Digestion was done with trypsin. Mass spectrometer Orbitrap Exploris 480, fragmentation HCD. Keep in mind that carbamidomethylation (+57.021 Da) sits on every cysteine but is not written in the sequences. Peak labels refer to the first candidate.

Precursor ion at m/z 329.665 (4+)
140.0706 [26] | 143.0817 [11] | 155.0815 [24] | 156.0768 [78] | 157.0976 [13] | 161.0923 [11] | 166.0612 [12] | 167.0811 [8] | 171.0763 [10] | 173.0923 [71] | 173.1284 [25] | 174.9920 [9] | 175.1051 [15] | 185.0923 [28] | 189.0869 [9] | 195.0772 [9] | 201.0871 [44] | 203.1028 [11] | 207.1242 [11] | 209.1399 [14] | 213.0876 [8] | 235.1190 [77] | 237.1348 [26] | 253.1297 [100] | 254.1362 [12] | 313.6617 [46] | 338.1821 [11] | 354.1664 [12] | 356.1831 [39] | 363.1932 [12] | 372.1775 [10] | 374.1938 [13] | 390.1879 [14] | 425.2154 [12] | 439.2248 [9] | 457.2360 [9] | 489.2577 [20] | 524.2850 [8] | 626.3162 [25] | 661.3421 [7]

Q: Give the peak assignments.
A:
y1: 156.0768
int. TS-CO: 161.0923
int. TS-H2O: 171.0763
a2: 173.0923
int. TT-H2O: 185.0923
int. TS: 189.0869
b2: 201.0871
int. TT: 203.1028
int. VH-CO: 209.1399
y2-H2O: 235.1190
int. VH: 237.1348
y2: 253.1297
y5++: 313.6617
int. TVH: 338.1821
y6++: 363.1932
y3-H2O: 372.1775
int. HVH: 374.1938
y3: 390.1879
int. STVH: 425.2154
y8++: 457.2360
y4: 489.2577
y5: 626.3162

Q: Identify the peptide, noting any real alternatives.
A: AETTSTVHVHPH, probability 99%